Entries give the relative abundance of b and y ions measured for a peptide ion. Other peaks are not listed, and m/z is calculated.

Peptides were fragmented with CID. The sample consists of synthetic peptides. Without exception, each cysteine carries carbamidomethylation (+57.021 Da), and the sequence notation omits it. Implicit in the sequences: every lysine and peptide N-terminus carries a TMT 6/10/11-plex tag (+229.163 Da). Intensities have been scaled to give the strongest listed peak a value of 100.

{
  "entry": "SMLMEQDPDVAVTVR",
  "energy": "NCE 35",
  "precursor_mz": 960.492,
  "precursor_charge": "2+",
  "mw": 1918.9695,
  "mass": [856.489,1064.495,644.409,1276.575,821.410,561.327,692.367,1359.657,448.243,1228.617,1099.574,1545.749,1745.865,949.468,545.341,1446.681,1472.741,1603.782,317.202,375.235,474.303,759.436,802.395,971.516,1375.644,486.261],
  "relInt": [100,93,33,20,13,9,9,9,7,6,5,5,5,4,3,3,3,3,2,2,2,2,2,2,2,1],
  "annotation": ["y8","b7","y6","b9","b5","b3","b4","y12","b2","y11","y10","b12","b14","b6","y5","b11","y13","y14","b1","y3","y4","y7","y14^2","y9","b10","y9^2"]
}

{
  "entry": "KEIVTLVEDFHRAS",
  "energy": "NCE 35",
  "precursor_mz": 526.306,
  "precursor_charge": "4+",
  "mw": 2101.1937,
  "mass": [571.881,743.450,515.339,621.415,470.247,309.161,732.342,685.937,861.385,617.315,333.188,464.815,366.675,431.196,235.627,480.730,642.712,358.739,415.281,590.678,816.984,505.932,960.453,462.917,637.330,294.218,693.872],
  "relInt": [100,76,28,28,25,24,21,20,15,12,11,11,9,8,7,7,7,6,6,6,6,4,3,2,2,1,1],
  "annotation": ["b6^2","b9^2","b5^2","b7^2","y4","y5^2","y6","b8^2","y7","y5","y3","b4^2","y6^2","y7^2","y4^2","y8^2","b12^3","b2^2","b3^2","b11^3","b10^2","y13^3","y8","y12^3","y11^2","b1^2","y12^2"]
}

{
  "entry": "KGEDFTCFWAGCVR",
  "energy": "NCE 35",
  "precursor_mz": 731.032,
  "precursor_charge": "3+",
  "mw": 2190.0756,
  "mass": [444.763,1303.571,648.837,774.324,895.424,1008.989,562.277,709.803,748.356,850.929,722.371,815.410,491.239,387.250,518.297,568.821,959.455,1055.455,879.440,888.519,1156.503,587.428,528.231,644.450,652.289,773.492,1035.588,1418.598,1136.635,1443.734],
  "relInt": [100,27,24,21,21,21,18,18,18,18,15,15,11,10,8,8,8,8,7,6,6,4,3,3,3,3,3,3,1,1],
  "annotation": ["b4^2","y10","b7^2","y12^2","y7","b13^2","y5","y11^2","y6","b10^2","b8^2","b9^2","y4","b3^2","b5^2","b6^2","b12^2","y8","b11^2","b4","y9","b1","y8^2","b2","y10^2","b3","b5","y11","b6","b8"]
}

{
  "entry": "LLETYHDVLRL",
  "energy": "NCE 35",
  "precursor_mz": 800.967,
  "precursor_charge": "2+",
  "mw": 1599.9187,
  "mass": [735.419,1101.578,500.355,1016.552,585.381,551.293,752.441,1258.679,600.827,686.429,915.505,1145.595,343.254,456.338,849.492,657.369,986.551,615.382,458.256,629.843,573.301,1200.646,401.287,493.779,1313.730,288.203,376.724],
  "relInt": [100,81,66,57,48,38,35,34,28,25,25,25,20,18,18,16,13,11,9,9,8,7,6,4,4,3,3],
  "annotation": ["b10^2","b7","y4","y8","b3","b7^2","y6","y10","b8^2","b4","y7","y9","b1","b2","b5","b9^2","b6","y5","y7^2","y10^2","y9^2","b8","y3","b6^2","b9","y2","y6^2"]
}

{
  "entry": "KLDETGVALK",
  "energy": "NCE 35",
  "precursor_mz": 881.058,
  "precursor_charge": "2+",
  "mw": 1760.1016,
  "mass": [815.539,946.577,376.276,817.534,587.428,560.397,1201.719,1174.688,1385.840,489.360,1061.604,1272.756,716.487,944.582,700.512,636.882,1045.629,1102.651,693.424,601.363,659.465,551.829,358.747,473.792,523.318],
  "relInt": [100,63,34,33,28,25,25,23,21,20,20,17,15,14,13,12,9,9,8,7,7,3,2,2,2],
  "annotation": ["b3","y7","y1","y6","b1","y3","b7","y9","b9","y2","y8","b8","y5","b4","b2","b8^2","b5","b6","b9^2","b7^2","y4","b6^2","y5^2","y7^2","b5^2"]
}

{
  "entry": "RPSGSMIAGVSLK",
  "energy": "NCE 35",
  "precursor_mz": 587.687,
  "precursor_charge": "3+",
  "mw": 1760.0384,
  "mass": [576.392,543.800,803.519,376.276,515.289,636.850,732.482,489.360,479.771,423.229,593.334,693.392,845.450,1086.593,570.356,675.460,958.534,567.841,1029.571,357.708,639.868,386.271,688.394,714.410,916.603,366.744,402.263,458.805,483.324,524.325,596.352,314.192,1185.661],
  "relInt": [100,92,67,65,56,54,47,43,41,25,24,23,16,16,14,14,9,7,7,6,6,4,4,3,3,2,2,2,2,2,2,1,1],
  "annotation": ["y3","b9^2","y6","y1","b8^2","b11^2","y5","y2","b7^2","b6^2","b10^2","b12^2","b6","b9","b3","y4","b7","y9^2","b8","b5^2","y11^2","b1","y12^2","b5","y7","y5^2","y6^2","y7^2","b2","y8^2","y10^2","b4^2","b10"]
}

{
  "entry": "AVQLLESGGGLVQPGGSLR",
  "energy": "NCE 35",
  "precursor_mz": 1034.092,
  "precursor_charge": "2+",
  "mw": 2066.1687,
  "mass": [586.331,1184.638,1481.853,883.545,1313.681,641.418,528.334,1426.765,754.502,1353.794,714.389,1097.606,1254.725,1539.849,1667.907,970.577,400.276,813.458,1141.641,983.563,1084.620,1766.976,883.992,1040.585,926.542,301.207,1893.064,489.278,375.235,432.257,1635.927,1692.948,1779.980],
  "relInt": [100,82,80,77,68,61,58,55,54,54,43,40,35,34,33,29,25,22,18,16,16,16,14,13,8,7,7,3,2,2,2,2,2],
  "annotation": ["y6","y13","b13","b6","y14","b4","b3","y15","b5","b12","y7","y12","b11","y16","y17","b7","b2","y8","b10","y10","b9","y18","y18^2","y11","y9","b1","b18","y5","y3","y4","b15","b16","b17"]
}

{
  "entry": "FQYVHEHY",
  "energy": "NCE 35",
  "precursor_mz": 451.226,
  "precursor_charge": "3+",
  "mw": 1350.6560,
  "mass": [585.242,668.361,505.297,293.124,424.190,517.269,182.081,319.140,767.429,684.310,342.659,377.239,488.220,1033.530,847.373,904.488],
  "relInt": [100,46,38,23,20,18,14,12,11,8,7,6,6,4,2,1],
  "annotation": ["y4","b3","b2","y4^2","y6^2","b6^2","y1","y2","b4","y5","y5^2","b1","y7^2","b6","y6","b5"]
}

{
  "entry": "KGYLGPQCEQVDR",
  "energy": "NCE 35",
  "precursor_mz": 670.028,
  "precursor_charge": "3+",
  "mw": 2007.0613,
  "mass": [917.482,404.260,746.405,601.869,460.802,489.313,810.434,646.315,920.597,1088.479,517.273,807.513,1031.458,644.450,806.346,977.618,516.232,389.214,587.428,290.146,1201.563,322.728,681.884,1202.730,682.817,859.969,294.218,544.743,1421.648,537.839],
  "relInt": [100,87,84,71,67,60,53,42,36,36,35,35,29,27,22,18,16,15,15,13,13,9,9,7,5,5,4,4,4,2],
  "annotation": ["b12^2","b3^2","b9^2","b7^2","b4^2","b5^2","b10^2","y5","b4","y9","y4","b3","y8","b2","y6","b5","y8^2","y3","b1","y2","y10","b2^2","b8^2","b7","y11^2","b11^2","b1^2","y9^2","y12","b6^2"]
}

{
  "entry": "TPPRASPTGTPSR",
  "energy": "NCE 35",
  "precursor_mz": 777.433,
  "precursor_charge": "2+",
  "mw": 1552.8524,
  "mass": [612.328,681.424,715.373,331.218,690.378,1195.663,1379.748,873.442,1223.649,359.204,802.405,839.494,598.335,517.273,515.275,519.301,547.811,752.462,468.777,563.802,618.321,646.862,1094.616,936.546,460.251],
  "relInt": [100,37,28,27,23,22,20,18,18,13,11,11,8,6,5,5,5,5,4,4,4,4,4,3,2],
  "annotation": ["y12^2","b4","y7","b1","b12^2","b10","b12","y9","y12","y3","y8","b6","b10^2","y5","y10^2","b8^2","b9^2","b5","b7^2","y11^2","y6","b11^2","b9","b7","y4"]
}